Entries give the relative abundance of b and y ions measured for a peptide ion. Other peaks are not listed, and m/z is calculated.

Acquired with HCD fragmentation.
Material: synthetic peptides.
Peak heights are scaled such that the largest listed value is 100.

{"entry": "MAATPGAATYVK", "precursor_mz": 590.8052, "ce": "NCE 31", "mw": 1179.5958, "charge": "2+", "mz": [147.11, 203.08, 246.18, 274.12, 375.17, 403.72, 409.24, 454.25, 510.29, 581.33, 652.37, 709.39, 806.44, 907.49, 978.53, 1049.56], "ab": [4.0, 39.0, 2.0, 34.0, 14.0, 34.0, 4.0, 5.0, 6.0, 4.0, 4.0, 12.0, 100.0, 12.0, 17.0, 7.0], "label": ["y1", "b2", "y2", "b3", "b4", "y8²⁺", "y3", "y9²⁺", "y4", "y5", "y6", "y7", "y8", "y9", "y10", "y11"]}

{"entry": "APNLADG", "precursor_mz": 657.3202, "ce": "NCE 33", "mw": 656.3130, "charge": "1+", "mz": [169.10, 191.07, 283.14, 396.22, 467.26, 582.29, 586.28], "ab": [24.0, 5.0, 95.0, 100.0, 36.0, 27.0, 26.0], "label": ["b2", "y2", "b3", "b4", "b5", "b6", "y6"]}

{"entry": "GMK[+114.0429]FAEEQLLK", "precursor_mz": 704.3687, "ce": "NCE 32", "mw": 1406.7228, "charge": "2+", "mz": [147.11, 189.07, 260.20, 373.28, 431.21, 501.34, 578.28, 610.34, 630.38, 649.31, 675.86, 759.42, 778.36, 830.46, 907.40, 977.53, 1035.46, 1148.54, 1219.67, 1261.62], "ab": [18.0, 3.0, 15.0, 11.0, 67.0, 11.0, 11.0, 32.0, 16.0, 5.0, 6.0, 25.0, 3.0, 70.0, 2.0, 100.0, 4.0, 4.0, 13.0, 1.0], "label": ["y1", "b2", "y2", "y3", "b3", "y4", "b4", "y9²⁺", "y5", "b5", "y10²⁺", "y6", "b6", "y7", "b7", "y8", "b8", "b9", "y9", "b10"]}

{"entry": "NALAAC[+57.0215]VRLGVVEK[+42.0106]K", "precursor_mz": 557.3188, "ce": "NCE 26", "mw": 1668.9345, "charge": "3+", "mz": [147.11, 186.09, 299.17, 317.22, 370.21, 446.26, 485.81, 535.34, 545.33, 615.36, 650.87, 686.39, 701.42, 742.93, 778.45], "ab": [1.0, 15.0, 16.0, 4.0, 3.0, 1.0, 1.0, 2.0, 2.0, 10.0, 34.0, 100.0, 1.0, 80.0, 6.0], "label": ["y1", "b2", "b3", "y2", "b4", "y3", "y8²⁺", "y9²⁺", "y4", "y10²⁺", "y11²⁺", "y12²⁺", "y6", "y13²⁺", "y14²⁺"]}

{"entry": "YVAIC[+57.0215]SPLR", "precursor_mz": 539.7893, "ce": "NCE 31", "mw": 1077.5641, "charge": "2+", "mz": [175.12, 263.14, 288.20, 316.66, 334.18, 385.26, 447.26, 472.29, 632.32, 745.40, 816.44, 915.51], "ab": [7.0, 34.0, 2.0, 1.0, 27.0, 6.0, 2.0, 19.0, 53.0, 21.0, 100.0, 7.0], "label": ["y1", "b2", "y2", "y5²⁺", "b3", "y3", "b4", "y4", "y5", "y6", "y7", "y8"]}

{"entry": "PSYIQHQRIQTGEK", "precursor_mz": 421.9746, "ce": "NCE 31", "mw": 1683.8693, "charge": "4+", "mz": [147.11, 185.09, 276.16, 333.18, 337.51, 348.16, 363.68, 366.20, 408.89, 416.24, 417.89, 427.71, 434.22, 446.58, 451.57, 461.24, 470.58, 480.27, 500.94, 505.76, 513.60, 529.95, 548.80, 562.30, 589.30, 612.83, 626.33, 669.37, 675.37, 676.86, 705.37, 726.36, 750.90, 959.53, 1010.52, 1096.59], "ab": [34.6, 14.8, 6.2, 13.6, 3.7, 25.9, 4.9, 13.6, 4.9, 13.6, 8.6, 1.2, 16.1, 17.3, 4.9, 11.1, 6.2, 53.1, 25.9, 7.4, 6.2, 55.6, 100.0, 8.6, 6.2, 64.2, 6.2, 90.1, 6.2, 2.5, 9.9, 1.2, 8.6, 8.6, 1.2, 6.2], "label": ["y1", "b2", "y2", "y3", "b8³⁺", "b3", "b6²⁺", "y9³⁺", "y10³⁺", "y7²⁺", "b10³⁺", "b7²⁺", "y4", "y11³⁺", "b11³⁺", "b4", "b12³⁺", "y8²⁺", "y12³⁺", "b8²⁺", "b13³⁺", "y13³⁺", "y9²⁺", "b9²⁺", "b5", "y10²⁺", "b10²⁺", "y11²⁺", "y6", "b11²⁺", "b12²⁺", "b6", "y12²⁺", "y8", "b8", "y9"]}

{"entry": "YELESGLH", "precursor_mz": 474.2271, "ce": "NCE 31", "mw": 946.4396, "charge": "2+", "mz": [156.08, 269.16, 293.11, 326.18, 406.20, 413.21, 542.26, 655.34, 784.38], "ab": [100.0, 16.0, 73.0, 19.0, 6.0, 48.0, 32.0, 77.0, 27.0], "label": ["y1", "y2", "b2", "y3", "b3", "y4", "y5", "y6", "y7"]}

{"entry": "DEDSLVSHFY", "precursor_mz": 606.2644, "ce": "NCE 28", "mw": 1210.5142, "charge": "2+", "mz": [182.08, 245.08, 329.15, 360.10, 383.20, 442.19, 447.14, 466.21, 484.23, 553.24, 560.22, 652.31, 659.29, 765.39, 852.43, 883.38, 967.45, 1030.45], "ab": [16.0, 97.0, 13.0, 46.0, 1.0, 1.0, 34.0, 35.0, 1.0, 83.0, 15.0, 96.0, 5.0, 42.0, 50.0, 5.0, 100.0, 6.0], "label": ["y1", "b2", "y2", "b3", "y6²⁺", "b8²⁺", "b4", "y3", "y8²⁺", "y4", "b5", "y5", "b6", "y6", "y7", "b8", "y8", "b9"]}

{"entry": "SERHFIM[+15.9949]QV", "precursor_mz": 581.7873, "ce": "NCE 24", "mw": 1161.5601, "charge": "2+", "mz": [246.14, 373.18, 393.18, 459.22, 473.75, 506.26, 510.24, 523.25, 657.31, 770.39, 917.43], "ab": [25.0, 6.2, 43.8, 37.5, 12.5, 6.2, 18.8, 100.0, 18.8, 62.5, 50.0], "label": ["y2", "b3", "y3", "b7²⁺", "y7²⁺", "y4", "b4", "b8²⁺", "b5", "b6", "b7"]}

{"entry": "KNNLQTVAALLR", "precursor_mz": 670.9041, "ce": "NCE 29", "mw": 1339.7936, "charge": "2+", "mz": [175.12, 243.15, 288.20, 357.19, 401.29, 470.27, 472.32, 543.36, 598.33, 642.43, 743.48, 798.45, 869.48, 871.54, 984.62, 1098.66, 1212.71], "ab": [100.0, 24.2, 23.2, 16.8, 14.7, 17.9, 18.9, 33.7, 15.8, 24.2, 55.8, 8.4, 7.4, 63.2, 17.9, 18.9, 13.7], "label": ["y1", "b2", "y2", "b3", "y3", "b4", "y4", "y5", "b5", "y6", "y7", "b7", "b8", "y8", "y9", "y10", "y11"]}

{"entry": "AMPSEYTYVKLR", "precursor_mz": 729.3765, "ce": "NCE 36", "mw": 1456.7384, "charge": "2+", "mz": [175.12, 203.08, 288.20, 416.30, 471.77, 515.37, 579.81, 628.34, 678.43, 779.48, 942.54, 1071.58, 1158.62, 1255.67], "ab": [44.0, 5.0, 15.0, 19.0, 5.0, 22.0, 17.0, 25.0, 42.0, 74.0, 82.0, 56.0, 100.0, 78.0], "label": ["y1", "b2", "y2", "y3", "y7²⁺", "y4", "y9²⁺", "y10²⁺", "y5", "y6", "y7", "y8", "y9", "y10"]}

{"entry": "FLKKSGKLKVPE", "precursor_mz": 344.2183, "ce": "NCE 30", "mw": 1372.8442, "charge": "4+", "mz": [148.06, 245.11, 261.16, 344.18, 377.25, 389.25, 395.25, 409.60, 451.79, 493.31, 515.84, 557.35, 565.38, 789.50, 902.58], "ab": [44.0, 99.0, 16.0, 18.0, 100.0, 6.0, 9.0, 39.0, 10.0, 13.0, 43.0, 15.0, 26.0, 8.0, 5.0], "label": ["y1", "y2", "b2", "y3", "b10³⁺", "b3", "b7²⁺", "y11³⁺", "b8²⁺", "y9²⁺", "b9²⁺", "y10²⁺", "b10²⁺", "b7", "b8"]}

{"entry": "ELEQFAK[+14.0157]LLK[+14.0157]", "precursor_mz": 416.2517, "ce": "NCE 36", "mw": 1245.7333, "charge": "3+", "mz": [161.13, 265.21, 274.21, 300.73, 374.26, 387.30, 438.29, 502.81, 529.41, 600.44, 747.51, 875.57], "ab": [100.0, 18.0, 40.0, 45.0, 63.0, 49.0, 16.0, 28.0, 29.0, 51.0, 50.0, 3.0], "label": ["y1", "y4²⁺", "y2", "y5²⁺", "y6²⁺", "y3", "y7²⁺", "y8²⁺", "y4", "y5", "y6", "y7"]}